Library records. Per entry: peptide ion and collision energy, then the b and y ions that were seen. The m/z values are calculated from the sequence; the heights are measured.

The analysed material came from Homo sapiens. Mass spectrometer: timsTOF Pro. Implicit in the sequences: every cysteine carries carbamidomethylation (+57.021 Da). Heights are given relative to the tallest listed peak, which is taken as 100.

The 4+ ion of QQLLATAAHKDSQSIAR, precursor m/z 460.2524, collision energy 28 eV
-----
246.156 = 71.2 (y(2))
257.124 = 82.7 (b(2))
359.240 = 70.5 (y(3))
370.208 = 100.0 (b(3))
446.272 = 26.6 (y(4))
483.293 = 69.0 (b(4))
521.275 = 68.4 (y(9)++)
554.330 = 58.3 (b(5))
592.313 = 79.2 (y(11)++)
642.836 = 58.3 (y(12)++)
661.363 = 70.5 (y(6))
678.355 = 64.0 (y(13)++)
734.897 = 65.5 (y(14)++)
776.390 = 43.2 (y(7))
904.485 = 52.5 (y(8))
1041.544 = 38.8 (y(9))
-----

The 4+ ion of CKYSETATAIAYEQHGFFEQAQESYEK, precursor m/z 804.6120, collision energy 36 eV
-----
276.155 = 62.7 (y(2))
289.133 = 71.8 (b(2))
385.163 = 53.5 (b(6)++)
392.180 = 50.7 (y(6)++)
420.681 = 92.2 (b(7)++)
439.219 = 30.3 (y(3))
452.196 = 81.7 (b(3))
471.205 = 22.5 (b(8)++)
506.724 = 62.0 (b(9)++)
526.251 = 38.0 (y(4))
563.266 = 72.6 (b(10)++)
655.293 = 51.4 (y(5))
668.271 = 53.5 (b(5))
703.317 = 28.9 (y(11)++)
769.319 = 67.6 (b(6))
783.352 = 43.0 (y(6))
840.356 = 50.7 (b(7))
854.389 = 35.2 (y(7))
864.387 = 75.3 (y(14)++)
928.908 = 82.4 (y(15)++)
941.403 = 40.8 (b(8))
979.441 = 31.0 (b(17)++)
982.448 = 40.1 (y(8))
1010.440 = 62.0 (y(16)++)
1012.440 = 52.8 (b(9))
1045.958 = 100.0 (y(17)++)
1052.975 = 47.9 (b(18)++)
1102.500 = 35.9 (y(18)++)
1111.490 = 62.0 (y(9))
1117.497 = 47.2 (b(19)++)
1138.019 = 74.7 (y(19)++)
1188.543 = 38.0 (y(20)++)
1462.649 = 21.8 (y(12))
-----

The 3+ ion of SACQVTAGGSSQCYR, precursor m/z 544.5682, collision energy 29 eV
-----
357.155 = 100.0 (y(5)++)
447.166 = 47.6 (b(4))
498.213 = 81.4 (y(3))
546.234 = 34.7 (b(5))
626.271 = 37.1 (y(4))
713.304 = 42.7 (y(5))
857.357 = 66.1 (y(7))
914.378 = 62.9 (y(8))
-----

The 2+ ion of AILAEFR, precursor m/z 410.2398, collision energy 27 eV
-----
322.187 = 75.9 (y(2))
451.230 = 84.8 (y(3))
522.267 = 86.6 (y(4))
635.351 = 100.0 (y(5))
748.435 = 20.5 (y(6))
-----

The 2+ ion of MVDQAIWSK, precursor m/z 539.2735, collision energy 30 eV
-----
231.116 = 49.6 (b(2))
234.145 = 82.7 (y(2))
346.143 = 44.6 (b(3))
420.224 = 59.0 (y(3))
533.308 = 56.8 (y(4))
545.239 = 95.7 (b(5))
604.345 = 100.0 (y(5))
658.323 = 31.7 (b(6))
732.404 = 15.1 (y(6))
847.431 = 80.6 (y(7))
946.499 = 59.7 (y(8))
-----